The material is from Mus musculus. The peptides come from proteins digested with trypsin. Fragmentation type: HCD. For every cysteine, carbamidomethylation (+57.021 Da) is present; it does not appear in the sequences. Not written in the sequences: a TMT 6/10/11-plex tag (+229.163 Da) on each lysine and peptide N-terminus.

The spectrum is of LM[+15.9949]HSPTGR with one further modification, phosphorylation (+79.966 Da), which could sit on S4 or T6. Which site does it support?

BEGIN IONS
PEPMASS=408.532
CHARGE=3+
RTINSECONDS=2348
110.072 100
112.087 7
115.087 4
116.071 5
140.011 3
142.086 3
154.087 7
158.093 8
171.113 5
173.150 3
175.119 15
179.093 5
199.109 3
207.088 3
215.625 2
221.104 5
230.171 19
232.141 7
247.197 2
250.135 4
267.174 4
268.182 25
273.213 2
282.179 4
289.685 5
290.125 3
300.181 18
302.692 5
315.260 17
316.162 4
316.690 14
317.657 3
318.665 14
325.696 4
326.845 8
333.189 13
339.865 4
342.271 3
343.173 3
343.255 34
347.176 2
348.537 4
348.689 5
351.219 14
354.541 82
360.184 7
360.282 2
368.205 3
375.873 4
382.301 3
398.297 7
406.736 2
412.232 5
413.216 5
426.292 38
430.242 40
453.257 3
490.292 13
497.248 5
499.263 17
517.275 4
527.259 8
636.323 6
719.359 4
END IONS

The site is S4, and the peptide is written LM[+15.9949]HS[+79.9663]PTGR. The signal assigned to y4^2 at 215.625, y3 at 333.189 and y4 at 430.242 is compatible with S4 and not with T6.

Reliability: 0.99
What each peak is: 110.072 [imm H], 112.087 [imm R-NH3], 158.093 [y1-NH3], 171.113 [internal PT-CO], 175.119 [y1], 199.109 [internal PT], 215.625 [y4^2], 230.171 [intact tag], 232.141 [y2], 250.135 [y5-H3PO4^2], 315.260 [a1], 316.162 [y3-NH3], 318.665 [y6-H3PO4^2], 333.189 [y3], 343.255 [b1], 348.689 [b4-H3PO4^2], 375.873 [prec-H3PO4^3], 412.232 [y4-H2O], 413.216 [y4-NH3], 426.292 [b2-CH4SO], 430.242 [y4], 490.292 [b2], 499.263 [y5-H3PO4], 636.323 [y6-H3PO4]